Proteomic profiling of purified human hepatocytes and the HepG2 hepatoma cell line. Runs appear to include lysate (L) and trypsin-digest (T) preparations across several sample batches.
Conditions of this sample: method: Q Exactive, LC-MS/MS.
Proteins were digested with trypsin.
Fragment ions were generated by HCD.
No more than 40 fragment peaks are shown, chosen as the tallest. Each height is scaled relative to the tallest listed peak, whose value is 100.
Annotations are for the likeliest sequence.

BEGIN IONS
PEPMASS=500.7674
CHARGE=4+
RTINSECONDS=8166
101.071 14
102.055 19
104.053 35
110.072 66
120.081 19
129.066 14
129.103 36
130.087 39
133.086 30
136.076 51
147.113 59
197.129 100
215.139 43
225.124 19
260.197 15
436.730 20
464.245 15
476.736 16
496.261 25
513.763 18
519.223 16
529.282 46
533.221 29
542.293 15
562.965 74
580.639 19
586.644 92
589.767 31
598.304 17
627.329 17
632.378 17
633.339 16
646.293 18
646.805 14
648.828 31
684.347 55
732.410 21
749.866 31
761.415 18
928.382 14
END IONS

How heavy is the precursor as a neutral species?
Using (m/z − 1.00728) × 4, the mass is 1999.040 Da.

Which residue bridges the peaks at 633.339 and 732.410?
Subtraction gives 99.071, which matches the residue mass of valine (V) (99.068).

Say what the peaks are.
147.113 -> y1 +K; 260.197 -> y2 +I; 633.339 -> y5 +QNM; 732.410 -> y6 +V; 496.261 -> y12^3; 529.282 -> y13^3 +V; 562.965 -> y14^3 +T; 586.644 -> y15^3 +A; 129.103 -> y1-18; 130.087 -> y1-17; 225.124 -> b2-18; 102.055 -> a1; 215.139 -> a2; 101.071 -> immonium Q; 104.053 -> immonium M; 110.072 -> immonium H

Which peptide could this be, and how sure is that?
ELATVRTIC(+57.02)SHVQNMIK
Match confidence: 99%

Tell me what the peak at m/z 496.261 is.
m/z 496.261 corresponds to y12^3, i.e. the last 12 residues (RTICSHVQNMIK), charge 3+.

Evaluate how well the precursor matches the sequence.
The deviation from the calculated m/z of 500.7659 is +3.1 ppm.

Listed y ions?
y1, y2, y5, y6, y12, y13, y14 and y15.